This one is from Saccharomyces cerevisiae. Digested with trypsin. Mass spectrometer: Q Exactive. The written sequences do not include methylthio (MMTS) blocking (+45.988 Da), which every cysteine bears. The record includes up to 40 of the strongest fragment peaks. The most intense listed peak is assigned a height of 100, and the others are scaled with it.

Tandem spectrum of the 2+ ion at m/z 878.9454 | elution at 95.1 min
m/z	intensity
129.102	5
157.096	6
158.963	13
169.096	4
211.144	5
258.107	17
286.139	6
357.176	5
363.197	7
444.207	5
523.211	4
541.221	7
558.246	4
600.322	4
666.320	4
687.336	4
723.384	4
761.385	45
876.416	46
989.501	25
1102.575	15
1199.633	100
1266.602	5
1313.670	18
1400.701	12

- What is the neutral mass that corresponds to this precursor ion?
  Evaluating 2 × (m/z − 1.00728) gives 1755.876 Da.

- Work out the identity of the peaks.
  363.197: y3 +STR, 761.385: y7, 876.416: y8 +D, 989.501: y9 +L, 1102.575: y10 +L, 1199.633: y11 +P, 600.322: y11(2+), 1313.670: y12 +N, 1400.701: y13 +S, 157.096: b2 +VG, 286.139: b3 +E, 357.176: b4 +A, 444.207: b5 +S, 558.246: b6 +N, 687.336: y6-17, 541.221: b6-17, 129.102: a2, 211.144: internal-PL, 258.107: internal-GEA

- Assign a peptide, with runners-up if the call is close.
  VGEASNPLLDGNNLSTR
Assignment confidence: 0.99
Not ruled out: -

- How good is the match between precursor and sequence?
  Theoretical m/z = 878.9448, thus error = +0.6 ppm.

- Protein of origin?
  Transcription initiation factor IIB (SUA7, P29055), residues 79 to 95.

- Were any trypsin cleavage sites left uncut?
  Missed cleavages: none.